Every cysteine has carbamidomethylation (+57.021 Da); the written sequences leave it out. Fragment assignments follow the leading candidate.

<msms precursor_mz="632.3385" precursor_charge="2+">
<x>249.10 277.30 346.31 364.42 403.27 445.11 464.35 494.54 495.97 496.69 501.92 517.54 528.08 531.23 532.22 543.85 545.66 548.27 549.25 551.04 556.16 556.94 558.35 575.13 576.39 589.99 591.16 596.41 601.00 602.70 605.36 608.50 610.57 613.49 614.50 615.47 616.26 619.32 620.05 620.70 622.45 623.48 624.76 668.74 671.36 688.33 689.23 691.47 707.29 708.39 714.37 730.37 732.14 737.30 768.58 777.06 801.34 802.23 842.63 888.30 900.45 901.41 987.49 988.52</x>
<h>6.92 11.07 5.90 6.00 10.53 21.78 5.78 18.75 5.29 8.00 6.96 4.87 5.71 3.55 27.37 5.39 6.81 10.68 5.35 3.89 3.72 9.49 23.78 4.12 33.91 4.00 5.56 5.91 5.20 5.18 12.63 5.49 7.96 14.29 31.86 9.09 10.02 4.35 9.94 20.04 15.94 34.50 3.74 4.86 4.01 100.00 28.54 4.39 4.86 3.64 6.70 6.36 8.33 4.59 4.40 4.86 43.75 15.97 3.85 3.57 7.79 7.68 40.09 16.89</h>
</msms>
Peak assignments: 249.10 [a(2)], 277.30 [b(2)], 346.31 [b(3)-H2O], 403.27 [y(3)], 445.11 [b(4)-H2O], 494.54 [y(9)^2+], 532.22 [y(4)], 558.35 [b(5)-H2O], 576.39 [b(5)], 605.36 [a(6)], 623.48 [parent-H2O^2+], 671.36 [y(6)-NH3], 688.33 [y(6)], 689.23 [y(6) M+1], 714.37 [b(7)-H2O], 801.34 [y(7)], 802.23 [y(7) M+1], 900.45 [y(8)], 987.49 [y(9)], 988.52 [y(9) M+1]
Potential peptides:
  YLSVLGVENNR, secure, 99%
Chemical formula: C55H90N16O18 | Theoretical neutral mass: 1262.6619 Da | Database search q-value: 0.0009 | Measured neutral mass: 1262.662 Da

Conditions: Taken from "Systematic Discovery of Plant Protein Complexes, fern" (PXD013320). The sample was sourced from Ceratopteris richardii. Recorded for this sample: run type: fraction series; material: frond extract; extract: native extract, size exclusion chromatography. The proteins were cleaved with trypsin. The instrument used was Orbitrap Fusion. Fragment m/z values are accurate only to about 0.5.